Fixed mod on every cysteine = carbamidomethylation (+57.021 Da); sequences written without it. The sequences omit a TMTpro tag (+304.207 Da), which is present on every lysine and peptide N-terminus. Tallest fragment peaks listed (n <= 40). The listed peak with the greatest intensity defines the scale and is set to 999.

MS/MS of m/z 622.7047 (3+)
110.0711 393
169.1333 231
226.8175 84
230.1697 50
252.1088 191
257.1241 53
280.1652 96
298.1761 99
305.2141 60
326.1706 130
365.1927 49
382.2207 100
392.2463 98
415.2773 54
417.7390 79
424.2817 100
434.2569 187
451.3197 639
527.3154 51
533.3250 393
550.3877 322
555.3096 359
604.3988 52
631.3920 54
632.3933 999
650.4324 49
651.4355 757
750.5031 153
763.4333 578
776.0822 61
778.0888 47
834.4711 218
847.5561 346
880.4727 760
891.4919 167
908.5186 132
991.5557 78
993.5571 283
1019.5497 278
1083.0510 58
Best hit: EVVMAGQPVTVK (very high, 99%)
Formula: C71[13C]14H146N16[15N]4O23S; Calculated mass: 1865.0942 Da; Intensity explained: 63%; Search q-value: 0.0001; Protein: 30S ribosomal protein S1 (B9G79_12765, A0A1Z3NA98); Location: 248-259; Observed mass: 1865.092 Da; Order not fixed by the main ion series: none
Ion assignments: 632.3933 -> b3; 651.4355 -> y3; 451.3197 -> y1; 763.4333 -> b4; 533.3250 -> b2; 847.5561 -> y5; 550.3877 -> y2; 1019.5497 -> b7; 834.4711 -> b5; 434.2569 -> b1; 891.4919 -> b6; 750.5031 -> y4; 424.2817 -> y5^2+; 298.1761 -> int. PVT; 280.1652 -> int. PVT-18; 991.5557 -> a7; 305.2141 -> cleaved tag; 415.2773 -> y5-18^2+; 257.1241 -> int. AGQ; 604.3988 -> a3

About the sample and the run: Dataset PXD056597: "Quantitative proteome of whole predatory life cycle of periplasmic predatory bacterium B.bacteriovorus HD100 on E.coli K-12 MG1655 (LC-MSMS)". The sample material stems from Bdellovibrio bacteriovorus HD100. Experimental condition: strain: HD100 and K-12 MG1655; material: cell pellet; genotype: wild type; medium: Ca/HEPES buffer. The peptides come from proteins digested with trypsin. Acquisition instrument: Orbitrap Fusion Lumos.